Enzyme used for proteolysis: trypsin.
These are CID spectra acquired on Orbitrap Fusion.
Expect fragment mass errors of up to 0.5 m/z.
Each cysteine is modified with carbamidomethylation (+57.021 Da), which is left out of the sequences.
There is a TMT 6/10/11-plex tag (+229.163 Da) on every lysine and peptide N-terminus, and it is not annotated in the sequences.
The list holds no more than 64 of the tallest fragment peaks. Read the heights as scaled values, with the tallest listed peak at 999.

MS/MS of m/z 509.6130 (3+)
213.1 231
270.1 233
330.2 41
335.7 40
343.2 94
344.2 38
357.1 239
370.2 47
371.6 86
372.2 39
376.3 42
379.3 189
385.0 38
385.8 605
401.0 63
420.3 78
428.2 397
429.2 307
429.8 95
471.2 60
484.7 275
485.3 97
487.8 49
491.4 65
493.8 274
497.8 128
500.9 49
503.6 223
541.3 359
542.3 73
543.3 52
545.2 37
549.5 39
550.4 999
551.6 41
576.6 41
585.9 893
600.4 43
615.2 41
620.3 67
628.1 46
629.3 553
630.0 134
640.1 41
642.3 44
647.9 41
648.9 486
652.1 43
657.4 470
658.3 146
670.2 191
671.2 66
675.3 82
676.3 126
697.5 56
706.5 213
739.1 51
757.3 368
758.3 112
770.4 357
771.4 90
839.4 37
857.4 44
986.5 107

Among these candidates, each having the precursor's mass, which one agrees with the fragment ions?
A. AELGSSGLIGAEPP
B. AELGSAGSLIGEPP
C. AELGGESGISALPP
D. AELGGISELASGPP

The peptide is AELGGISELASGPP (D). Matching b and y ions: 4 for A, 5 for B, 6 for C and 14 for D.

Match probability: 99%
Annotated peaks:
| m/z | ion |
|---|---|
| 213.1 | y2 |
| 270.1 | y3 |
| 357.1 | y4 |
| 385.8 | b6^2 |
| 428.2 | y5 |
| 484.7 | b8-H2O^2 |
| 493.8 | b8^2 |
| 503.6 | precursor-H2O^3 |
| 541.3 | y6 |
| 542.3 | y6 13C |
| 550.4 | b9^2 |
| 585.9 | b10^2 |
| 600.4 | b4 |
| 620.3 | b11-H2O^2 |
| 629.3 | b11^2 |
| 648.9 | b12-H2O^2 |
| 657.4 | b5 |
| 658.3 | b5 13C |
| 670.2 | y7 |
| 671.2 | y7 13C |
| 706.5 | b13^2 |
| 757.3 | y8 |
| 758.3 | y8 13C |
| 770.4 | b6 |
| 771.4 | b6 13C |
| 839.4 | b7-H2O |
| 857.4 | b7 |
| 986.5 | b8 |